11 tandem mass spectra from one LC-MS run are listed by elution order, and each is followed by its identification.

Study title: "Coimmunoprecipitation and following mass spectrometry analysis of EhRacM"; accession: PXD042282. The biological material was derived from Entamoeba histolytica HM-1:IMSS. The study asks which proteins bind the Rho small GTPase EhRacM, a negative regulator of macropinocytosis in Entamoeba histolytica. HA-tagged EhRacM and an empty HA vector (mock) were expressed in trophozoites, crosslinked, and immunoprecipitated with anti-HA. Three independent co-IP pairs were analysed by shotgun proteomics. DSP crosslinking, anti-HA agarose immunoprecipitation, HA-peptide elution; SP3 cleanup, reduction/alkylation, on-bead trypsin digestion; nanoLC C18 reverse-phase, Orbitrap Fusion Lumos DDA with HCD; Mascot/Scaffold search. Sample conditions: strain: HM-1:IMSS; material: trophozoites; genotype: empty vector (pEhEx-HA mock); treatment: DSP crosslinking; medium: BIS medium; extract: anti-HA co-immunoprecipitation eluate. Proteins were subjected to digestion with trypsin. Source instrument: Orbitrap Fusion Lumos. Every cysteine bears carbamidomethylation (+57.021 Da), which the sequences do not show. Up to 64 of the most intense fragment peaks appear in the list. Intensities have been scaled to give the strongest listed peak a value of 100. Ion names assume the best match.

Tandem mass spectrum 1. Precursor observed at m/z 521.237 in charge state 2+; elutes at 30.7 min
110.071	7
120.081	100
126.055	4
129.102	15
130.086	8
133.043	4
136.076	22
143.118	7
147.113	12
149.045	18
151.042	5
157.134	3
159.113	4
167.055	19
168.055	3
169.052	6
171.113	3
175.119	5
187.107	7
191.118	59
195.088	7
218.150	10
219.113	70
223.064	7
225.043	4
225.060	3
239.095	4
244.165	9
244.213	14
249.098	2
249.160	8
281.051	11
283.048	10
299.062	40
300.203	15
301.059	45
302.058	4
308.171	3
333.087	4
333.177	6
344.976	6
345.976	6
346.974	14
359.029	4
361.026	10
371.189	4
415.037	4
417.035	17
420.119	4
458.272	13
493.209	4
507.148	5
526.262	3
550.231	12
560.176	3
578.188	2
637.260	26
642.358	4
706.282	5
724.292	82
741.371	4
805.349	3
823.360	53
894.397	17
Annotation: 120.081: immonium F | 129.102: y1-H2O | 130.086: y1-NH3 | 133.043: immonium C(cam) | 143.118: AV-CO internal | 147.113: y1 | 159.113: VS-CO internal | 171.113: AV internal | 187.107: VS internal | 191.118: a2 | 218.150: y2 | 219.113: b2 | 333.087: GCD internal | 333.177: y3 | 420.119: SGCD internal | 493.209: y4 | 550.231: y5 | 637.260: y6 | 706.282: y7-H2O | 724.292: y7 | 805.349: y8-H2O | 823.360: y8 | 894.397: y9
Hits:
1) FAVSSGCDAK, 0.99
Modifications: only the fixed ones
Matched intensity: 58%
Bond coverage: 9 of 9
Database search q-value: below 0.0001
Order not shown by the fragments: none

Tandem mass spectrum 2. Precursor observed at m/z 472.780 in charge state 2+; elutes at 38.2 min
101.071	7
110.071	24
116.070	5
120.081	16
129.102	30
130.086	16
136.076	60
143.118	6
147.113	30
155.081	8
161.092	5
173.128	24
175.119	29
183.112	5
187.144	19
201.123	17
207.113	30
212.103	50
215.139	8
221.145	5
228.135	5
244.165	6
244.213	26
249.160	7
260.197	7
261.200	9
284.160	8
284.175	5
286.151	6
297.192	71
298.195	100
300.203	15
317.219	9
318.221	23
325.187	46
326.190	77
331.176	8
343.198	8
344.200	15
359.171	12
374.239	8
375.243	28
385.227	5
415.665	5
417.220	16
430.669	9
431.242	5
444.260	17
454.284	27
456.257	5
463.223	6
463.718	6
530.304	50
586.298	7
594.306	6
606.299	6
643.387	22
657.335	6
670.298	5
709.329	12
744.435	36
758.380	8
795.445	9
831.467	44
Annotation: 101.071: immonium Q | 173.128: a2 | 175.119: y1 | 183.112: b2-H2O | 201.123: b2 | 284.160: b3-H2O | 417.220: y3 | 530.304: y4 | 643.387: y5 | 744.435: y6 | 831.467: y7
Hits:
1) ISTIIQNR, 0.99
Modifications: none
Matched intensity: 21%
Bond coverage: 6 of 7
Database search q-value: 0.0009
Order not shown by the fragments: Q6-N7

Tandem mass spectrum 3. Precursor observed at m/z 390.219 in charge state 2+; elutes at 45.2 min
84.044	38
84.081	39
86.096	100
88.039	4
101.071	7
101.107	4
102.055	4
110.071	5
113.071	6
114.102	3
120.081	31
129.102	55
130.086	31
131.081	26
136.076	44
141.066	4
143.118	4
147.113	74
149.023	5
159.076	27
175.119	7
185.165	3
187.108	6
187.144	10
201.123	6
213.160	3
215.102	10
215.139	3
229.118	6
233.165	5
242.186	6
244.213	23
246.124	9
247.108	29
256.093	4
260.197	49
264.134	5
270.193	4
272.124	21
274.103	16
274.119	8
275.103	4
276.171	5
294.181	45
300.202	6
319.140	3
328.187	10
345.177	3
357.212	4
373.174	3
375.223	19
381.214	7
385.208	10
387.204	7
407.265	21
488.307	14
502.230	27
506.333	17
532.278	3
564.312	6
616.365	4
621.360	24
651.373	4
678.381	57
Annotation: 84.081: immonium K-NH3 | 86.096: immonium L/I | 88.039: immonium D | 101.107: immonium K | 120.081: immonium F | 129.102: y1-H2O | 130.086: y1-NH3 | 131.081: a2 | 141.066: b2-H2O | 147.113: y1 | 159.076: b2 | 185.165: VL-CO internal | 187.108: DV-CO internal | 213.160: VL internal | 215.102: DV internal | 256.093: b3-H2O | 272.124: GDV internal | 274.103: b3 | 276.171: y2-H2O | 294.181: y2 | 328.187: DVL internal | 345.177: a4 | 373.174: b4 | 381.214: p-H2O^2+ | 385.208: GDVL internal | 407.265: y3 | 506.333: y4 | 621.360: y5 | 678.381: y6
Hits:
1) TGDVLFK, 0.99
Modifications: none
Matched intensity: 63%
Bond coverage: 6 of 6
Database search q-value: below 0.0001
Order not shown by the fragments: none

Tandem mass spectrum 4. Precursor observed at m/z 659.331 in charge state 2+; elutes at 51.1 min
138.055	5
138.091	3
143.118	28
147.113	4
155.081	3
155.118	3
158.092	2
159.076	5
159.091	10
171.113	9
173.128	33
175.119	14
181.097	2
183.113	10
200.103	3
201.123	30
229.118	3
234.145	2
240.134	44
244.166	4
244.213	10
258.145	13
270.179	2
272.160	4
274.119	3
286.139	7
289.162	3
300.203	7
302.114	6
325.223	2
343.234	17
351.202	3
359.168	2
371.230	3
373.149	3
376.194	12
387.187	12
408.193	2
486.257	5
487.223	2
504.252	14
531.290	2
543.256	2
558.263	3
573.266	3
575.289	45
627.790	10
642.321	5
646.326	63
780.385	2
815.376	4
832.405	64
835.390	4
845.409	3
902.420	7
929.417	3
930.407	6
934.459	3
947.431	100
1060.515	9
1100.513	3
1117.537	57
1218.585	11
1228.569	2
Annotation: 143.118: GI-CO internal | 158.092: y1-NH3 | 159.076: TG internal | 159.091: immonium W | 171.113: GI internal | 173.128: a2 | 175.119: y1 | 183.113: b2-H2O | 200.103: AQ internal | 201.123: b2 | 229.118: ID internal | 240.134: b3-H2O | 258.145: b3 | 272.160: TGI internal | 274.119: DW-CO internal | 286.139: GID internal | 289.162: y2 | 302.114: DW internal | 343.234: a4 | 359.168: y3-NH3 | 371.230: b4 | 373.149: DWA internal | 376.194: y3 | 387.187: TGID internal | 408.193: y7-NH3^2+ | 486.257: b5 | 487.223: y4-NH3 | 504.252: y4 | 558.263: y5-NH3 | 575.289: y5 | 646.326: y6 | 815.376: y7-NH3 | 832.405: y7 | 929.417: y8-H2O | 930.407: y8-NH3 | 947.431: y8 | 1060.515: y9 | 1100.513: y10-NH3 | 1117.537: y10 | 1218.585: y11
Hits:
1) VTGIDWAAQSNR, 0.99
Modifications: none
Matched intensity: 88%
Bond coverage: 11 of 11
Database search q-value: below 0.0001
Order not shown by the fragments: none

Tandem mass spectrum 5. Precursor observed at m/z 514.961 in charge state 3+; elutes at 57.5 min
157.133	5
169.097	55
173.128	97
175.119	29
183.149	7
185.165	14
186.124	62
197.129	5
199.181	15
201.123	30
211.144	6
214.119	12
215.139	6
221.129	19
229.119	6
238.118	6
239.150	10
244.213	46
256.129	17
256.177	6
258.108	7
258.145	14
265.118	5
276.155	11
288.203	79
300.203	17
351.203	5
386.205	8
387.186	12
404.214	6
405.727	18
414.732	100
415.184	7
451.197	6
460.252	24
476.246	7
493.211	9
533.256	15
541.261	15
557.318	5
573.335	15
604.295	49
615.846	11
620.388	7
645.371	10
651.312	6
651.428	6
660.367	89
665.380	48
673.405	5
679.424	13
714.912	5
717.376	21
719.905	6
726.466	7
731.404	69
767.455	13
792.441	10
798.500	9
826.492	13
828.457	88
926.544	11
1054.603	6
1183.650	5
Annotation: 186.124: a2 | 214.119: b2 | 258.145: y2-H2O | 276.155: y2 | 386.205: y3-H2O | 387.186: y3-NH3 | 404.214: y3 | 533.256: y4 | 604.295: y5 | 615.846: y10^2+ | 651.428: a6 | 665.380: y11^2+ | 679.424: b6 | 714.912: y12^2+ | 717.376: y6 | 798.500: a7 | 826.492: b7
Hits:
1) NVVRPLFLAEQEK, 0.99
Modifications: none
Matched intensity: 23%
Bond coverage: 9 of 12
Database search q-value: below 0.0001
Order not shown by the fragments: R4-L6, E12-K13
Probable co-eluting peptide: SLPASIGDLR, 2+, precursor 514.79. Ions: 175.119: y1 | 201.123: b2 | 288.203: y2 | 460.252: y4 | 573.335: y5 | 660.367: y6 | 731.404: y7 | 828.457: y8

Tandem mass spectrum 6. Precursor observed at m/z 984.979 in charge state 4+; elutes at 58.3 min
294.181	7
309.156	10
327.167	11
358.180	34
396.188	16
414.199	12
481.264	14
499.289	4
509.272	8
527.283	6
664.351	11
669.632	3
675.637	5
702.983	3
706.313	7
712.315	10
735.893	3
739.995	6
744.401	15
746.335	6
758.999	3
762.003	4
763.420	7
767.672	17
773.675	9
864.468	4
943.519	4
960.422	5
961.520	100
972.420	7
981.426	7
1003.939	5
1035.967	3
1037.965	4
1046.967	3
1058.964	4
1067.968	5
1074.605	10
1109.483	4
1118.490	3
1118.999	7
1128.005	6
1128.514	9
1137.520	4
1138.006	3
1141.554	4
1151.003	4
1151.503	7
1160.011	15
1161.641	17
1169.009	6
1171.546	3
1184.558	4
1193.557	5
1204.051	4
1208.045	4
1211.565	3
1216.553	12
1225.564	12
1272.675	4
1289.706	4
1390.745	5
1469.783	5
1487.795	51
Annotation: 294.181: b3-CH4SO | 309.156: PTQ-H2O internal | 327.167: PTQ internal | 358.180: b3 | 414.199: PTQS internal | 481.264: y9^2+ | 527.283: PTQSL internal | 664.351: y6 | 669.632: b17^3+ | 712.315: b18^3+ | 735.893: y14-NH3^2+ | 744.401: y14^2+ | 763.420: y7 | 864.468: y8 | 943.519: y9-H2O | 960.422: b16^2+ | 961.520: y9 | 1003.939: b17^2+ | 1058.964: b18-H2O^2+ | 1067.968: b18^2+ | 1074.605: y10 | 1109.483: b19-H2O^2+ | 1118.490: b19^2+ | 1118.999: b19^2+ isotope | 1160.011: b20-H2O^2+ | 1161.641: y11 | 1169.009: b20^2+ | 1216.553: b21-H2O^2+ | 1225.564: b21^2+ | 1272.675: y12-NH3 | 1289.706: y12 | 1390.745: y13 | 1469.783: y14-H2O | 1487.795: y14
Hits:
1) M[+15.9949]PIPENLHQETHSNQM[+15.9949]SQTTIPTQSLPTVSTESLK, 0.90
Modifications: oxidation on M1 and oxidation on M16
Matched intensity: 71%
Bond coverage: 15 of 34
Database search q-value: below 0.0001
Order not shown by the fragments: M1-I3, P4-M16, S30-K35

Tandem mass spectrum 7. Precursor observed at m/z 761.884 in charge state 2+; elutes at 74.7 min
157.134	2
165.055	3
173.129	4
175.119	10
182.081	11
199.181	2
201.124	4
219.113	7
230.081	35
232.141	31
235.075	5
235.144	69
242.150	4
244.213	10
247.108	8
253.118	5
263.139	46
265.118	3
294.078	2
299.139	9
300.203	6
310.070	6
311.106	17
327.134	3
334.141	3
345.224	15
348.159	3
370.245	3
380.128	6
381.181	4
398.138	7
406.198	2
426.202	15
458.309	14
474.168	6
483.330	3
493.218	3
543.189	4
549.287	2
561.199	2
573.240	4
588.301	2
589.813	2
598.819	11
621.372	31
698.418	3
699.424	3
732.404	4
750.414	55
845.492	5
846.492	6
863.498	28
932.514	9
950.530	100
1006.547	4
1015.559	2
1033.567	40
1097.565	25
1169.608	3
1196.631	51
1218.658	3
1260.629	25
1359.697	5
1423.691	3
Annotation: 173.129: SI-CO internal | 175.119: y1 | 201.124: SI internal | 232.141: y2 | 235.075: M[+15.9949]S internal | 235.144: a2 | 263.139: b2 | 299.139: YY-CO internal | 311.106: YM[+15.9949] internal | 327.134: YY internal | 345.224: y3 | 348.159: M[+15.9949]SI internal | 380.128: YM[+15.9949]S-H2O internal | 398.138: YM[+15.9949]S internal | 406.198: IEY internal | 426.202: b3 | 458.309: y4 | 474.168: YYM[+15.9949] internal | 549.287: y9^2+ | 561.199: YYM[+15.9949]S internal | 573.240: b4 | 621.372: y5 | 732.404: y6-H2O | 750.414: y6 | 845.492: y7-H2O | 863.498: y7 | 932.514: y8-H2O | 950.530: y8 | 1033.567: y9-CH4SO | 1097.565: y9 | 1196.631: y10-CH4SO | 1260.629: y10 | 1359.697: y11-CH4SO | 1423.691: y11
Hits:
1) VYYM[+15.9949]SIEYLIGR, 0.99
Modifications: oxidation on M4
Matched intensity: 80%
Bond coverage: 11 of 11
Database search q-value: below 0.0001
Order not shown by the fragments: none

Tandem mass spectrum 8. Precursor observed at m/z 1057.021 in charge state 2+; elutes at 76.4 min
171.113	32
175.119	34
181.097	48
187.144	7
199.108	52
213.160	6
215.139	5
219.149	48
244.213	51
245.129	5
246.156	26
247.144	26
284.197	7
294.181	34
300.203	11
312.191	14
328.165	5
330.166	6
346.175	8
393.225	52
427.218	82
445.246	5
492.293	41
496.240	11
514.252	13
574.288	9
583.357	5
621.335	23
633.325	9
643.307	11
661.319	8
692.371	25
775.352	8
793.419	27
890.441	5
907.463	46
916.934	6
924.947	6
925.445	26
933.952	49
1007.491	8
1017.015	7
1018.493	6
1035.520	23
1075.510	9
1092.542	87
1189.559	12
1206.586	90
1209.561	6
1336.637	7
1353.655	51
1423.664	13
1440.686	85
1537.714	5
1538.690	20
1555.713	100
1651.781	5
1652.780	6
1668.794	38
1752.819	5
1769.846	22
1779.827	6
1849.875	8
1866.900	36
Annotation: 171.113: PT-CO internal | 175.119: y1 | 181.097: PT-H2O internal | 187.144: TL-CO internal | 199.108: PT internal | 215.139: TL internal | 219.149: a2 | 245.129: FP internal | 246.156: y2 | 247.144: b2 | 294.181: PTL-H2O internal | 312.191: PTL internal | 328.165: FPT-H2O internal | 330.166: TLD internal | 346.175: FPT internal | 393.225: y3 | 427.218: PTLD internal | 445.246: b4 | 492.293: y4 | 514.252: PTLDS internal | 621.335: y5 | 661.319: PTLDSF internal | 692.371: y6 | 793.419: y7 | 890.441: y8-NH3 | 907.463: b8 | 924.947: y17-H2O^2+ | 925.445: y17-NH3^2+ | 933.952: y17^2+ | 1007.491: y18^2+ | 1018.493: y9-NH3 | 1035.520: y9 | 1075.510: y10-NH3 | 1092.542: y10 | 1189.559: b11-NH3 | 1206.586: b11 | 1336.637: y12-NH3 | 1353.655: y12 | 1423.664: y13-NH3 | 1440.686: y13 | 1537.714: y14-H2O | 1538.690: y14-NH3 | 1555.713: y14 | 1651.781: y15-NH3 | 1652.780: y15-NH3 isotope | 1668.794: y15 | 1752.819: y16-NH3 | 1769.846: y16 | 1849.875: b17-H2O | 1866.900: y17
Hits:
1) VFPTLDSFNGQNTAEVFAR, 0.99
Modifications: none
Matched intensity: 90%
Bond coverage: 18 of 18
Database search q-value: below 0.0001
Order not shown by the fragments: none

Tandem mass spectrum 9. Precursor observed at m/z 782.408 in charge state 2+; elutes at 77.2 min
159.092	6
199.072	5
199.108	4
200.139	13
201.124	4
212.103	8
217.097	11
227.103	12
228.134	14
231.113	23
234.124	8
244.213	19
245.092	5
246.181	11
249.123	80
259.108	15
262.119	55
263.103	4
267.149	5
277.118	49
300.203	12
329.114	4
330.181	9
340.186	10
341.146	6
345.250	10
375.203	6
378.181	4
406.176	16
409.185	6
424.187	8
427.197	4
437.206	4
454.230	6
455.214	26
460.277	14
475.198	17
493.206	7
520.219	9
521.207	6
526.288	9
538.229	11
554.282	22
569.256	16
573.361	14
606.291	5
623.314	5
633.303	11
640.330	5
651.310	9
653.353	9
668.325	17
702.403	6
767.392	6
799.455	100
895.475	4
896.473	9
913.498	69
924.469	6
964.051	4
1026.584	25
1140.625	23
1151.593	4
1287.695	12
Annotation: 199.108: PE-CO internal | 200.139: NI-CO internal | 212.103: NP internal | 227.103: PE internal | 228.134: NI internal | 234.124: FN-CO internal | 246.181: y2 | 249.123: a2 | 259.108: b2-H2O | 262.119: FN internal | 277.118: b2 | 340.186: PEL internal | 341.146: NPE internal | 345.250: y3 | 375.203: FNI internal | 406.176: b3-H2O | 409.185: FFN internal | 424.187: b3 | 454.230: INPE internal | 455.214: PELD internal | 460.277: y4 | 520.219: b4-H2O | 521.207: b4-NH3 | 538.229: b4 | 554.282: PELDV internal | 573.361: y5 | 623.314: a5 | 633.303: b5-H2O | 651.310: b5 | 653.353: PELDVV internal | 702.403: y6 | 799.455: y7 | 896.473: y8-NH3 | 913.498: y8 | 1026.584: y9 | 1140.625: y10 | 1287.695: y11
Hits:
1) EFFNINPELDVVK, 0.99
Modifications: none
Matched intensity: 76%
Bond coverage: 10 of 12
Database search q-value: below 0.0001
Order not shown by the fragments: E1-F2, V12-K13

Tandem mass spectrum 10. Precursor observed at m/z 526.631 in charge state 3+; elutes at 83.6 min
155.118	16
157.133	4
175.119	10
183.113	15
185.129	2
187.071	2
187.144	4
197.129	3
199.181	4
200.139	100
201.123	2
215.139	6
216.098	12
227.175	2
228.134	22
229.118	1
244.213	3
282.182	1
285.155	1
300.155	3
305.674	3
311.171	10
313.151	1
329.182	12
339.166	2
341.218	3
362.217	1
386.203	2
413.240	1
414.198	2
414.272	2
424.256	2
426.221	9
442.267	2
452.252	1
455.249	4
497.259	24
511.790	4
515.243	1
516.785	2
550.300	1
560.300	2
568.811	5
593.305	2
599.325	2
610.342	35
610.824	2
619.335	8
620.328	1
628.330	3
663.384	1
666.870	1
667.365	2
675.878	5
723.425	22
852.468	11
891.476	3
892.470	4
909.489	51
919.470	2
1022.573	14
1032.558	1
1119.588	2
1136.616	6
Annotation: 157.133: LA-CO internal | 175.119: y1 | 185.129: LA internal | 187.071: GE internal | 187.144: LT-CO internal | 197.129: LT-H2O internal | 199.181: IL-CO internal | 200.139: a2 | 215.139: LT internal | 216.098: TN internal | 227.175: IL internal | 228.134: b2 | 285.155: NLG internal | 300.155: LGE internal | 305.674: y5^2+ | 311.171: LTN-H2O internal | 329.182: LTN internal | 341.218: b3 | 362.217: y6^2+ | 386.203: TNLG internal | 413.240: LGEI internal | 414.198: NLGE internal | 414.272: a4 | 424.256: b4-H2O | 426.221: y3 | 442.267: b4 | 455.249: y8^2+ | 497.259: y4 | 511.790: y9^2+ | 560.300: y10-NH3^2+ | 568.811: y10^2+ | 610.342: y5 | 610.824: y11-NH3^2+ | 619.335: y11^2+ | 666.870: y12-H2O^2+ | 667.365: y12-NH3^2+ | 675.878: y12^2+ | 723.425: y6 | 852.468: y7 | 891.476: y8-H2O | 892.470: y8-NH3 | 909.489: y8 | 1022.573: y9 | 1119.588: y10-NH3 | 1136.616: y10
Hits:
1) NILTNLGEILANHR, 0.99
Modifications: none
Matched intensity: 88%
Bond coverage: 11 of 13
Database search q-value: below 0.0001
Order not shown by the fragments: N1-I2, N12-H13

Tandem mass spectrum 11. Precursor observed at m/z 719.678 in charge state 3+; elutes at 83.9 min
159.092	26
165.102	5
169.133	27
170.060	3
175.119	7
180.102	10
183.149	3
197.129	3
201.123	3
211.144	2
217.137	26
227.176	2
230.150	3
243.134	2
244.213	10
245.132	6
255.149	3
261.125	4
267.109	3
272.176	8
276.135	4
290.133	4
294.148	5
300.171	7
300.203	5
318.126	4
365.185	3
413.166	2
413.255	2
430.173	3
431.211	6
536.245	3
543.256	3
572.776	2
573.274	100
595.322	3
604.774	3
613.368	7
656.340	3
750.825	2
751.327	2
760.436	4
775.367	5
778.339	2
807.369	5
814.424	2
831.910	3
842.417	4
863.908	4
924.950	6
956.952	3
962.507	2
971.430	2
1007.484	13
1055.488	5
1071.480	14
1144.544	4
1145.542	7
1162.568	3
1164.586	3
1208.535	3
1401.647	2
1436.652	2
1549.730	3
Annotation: 159.092: immonium W | 217.137: a2 | 230.150: y2-CH4SO | 245.132: b2 | 294.148: y2 | 365.185: y3 | 413.166: PEAD internal | 413.255: WLL internal | 430.173: YEH internal | 431.211: b3 | 536.245: y9^2+ | 543.256: LYEH internal | 572.776: y10-CH4SO^2+ | 595.322: y5-CH4SO | 604.774: y10^2+ | 750.825: y12^2+ | 751.327: y12^2+ isotope | 775.367: y13-CH4SO^2+ | 807.369: y13^2+ | 831.910: y14-CH4SO^2+ | 863.908: y14^2+ | 924.950: y15-CH4SO^2+ | 956.952: y15^2+ | 1007.484: y9-CH4SO | 1071.480: y9 | 1144.544: y10-CH4SO | 1208.535: y10 | 1436.652: y12-CH4SO | 1549.730: y13-CH4SO
Hits:
1) IMWLLYEHPEADFFAM[+15.9949]K, 0.99
Modifications: oxidation on M16
Matched intensity: 38%
Bond coverage: 8 of 16
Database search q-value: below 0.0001
Order not shown by the fragments: I1-M2, Y6-E7, P9-F14, M16-K17